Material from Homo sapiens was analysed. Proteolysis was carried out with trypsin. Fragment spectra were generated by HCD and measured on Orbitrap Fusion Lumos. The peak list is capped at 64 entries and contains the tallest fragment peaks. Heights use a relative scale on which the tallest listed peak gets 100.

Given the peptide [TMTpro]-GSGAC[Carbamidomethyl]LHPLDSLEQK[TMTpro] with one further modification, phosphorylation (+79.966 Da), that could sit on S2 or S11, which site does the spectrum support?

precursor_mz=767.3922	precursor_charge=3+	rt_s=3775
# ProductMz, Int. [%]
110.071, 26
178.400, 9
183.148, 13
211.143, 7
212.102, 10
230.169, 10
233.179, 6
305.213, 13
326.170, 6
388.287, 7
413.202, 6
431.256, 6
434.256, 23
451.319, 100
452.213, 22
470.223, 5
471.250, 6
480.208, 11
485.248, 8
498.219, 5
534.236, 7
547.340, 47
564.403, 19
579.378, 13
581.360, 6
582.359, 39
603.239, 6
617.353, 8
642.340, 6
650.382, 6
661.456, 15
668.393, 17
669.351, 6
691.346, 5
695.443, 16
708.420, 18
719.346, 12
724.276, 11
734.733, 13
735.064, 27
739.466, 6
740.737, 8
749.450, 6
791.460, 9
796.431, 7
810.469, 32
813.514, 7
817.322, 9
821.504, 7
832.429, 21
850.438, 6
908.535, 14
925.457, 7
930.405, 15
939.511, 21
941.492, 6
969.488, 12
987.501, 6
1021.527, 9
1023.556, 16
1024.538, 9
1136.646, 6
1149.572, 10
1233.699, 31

b(6) at 930.405, y(6) at 1023.556 and y(8) at 1233.699: consistent with S2, not with S11. Result: site S2, [TMTpro]-GS[Phospho]GAC[Carbamidomethyl]LHPLDSLEQK[TMTpro].

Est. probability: 99%
Annotation: 451.32 [y(1)]; 579.38 [y(2)]; 708.42 [y(3)]; 821.50 [y(4)]; 908.54 [y(5)]; 1023.56 [y(6)]; 1136.65 [y(7)]; 1233.70 [y(8)]; 617.35 [y(8)++]; 817.32 [b(5)]; 930.41 [b(6)]; 534.24 [b(7)++]; 431.26 [b(2)-H3PO4]; 719.35 [b(5)-H3PO4]; 832.43 [b(6)-H3PO4]; 969.49 [b(7)-H3PO4]; 485.25 [b(7)-H3PO4++]; 691.35 [b(11)-H3PO4++]; 734.73 [precursor-H3PO4+++]; 326.17 [internal PLD]; 413.20 [internal PLDS]; 110.07 [imm(H)]; 305.21 [tag ion]; 735.06 [precursor-H3PO4+++ 13C]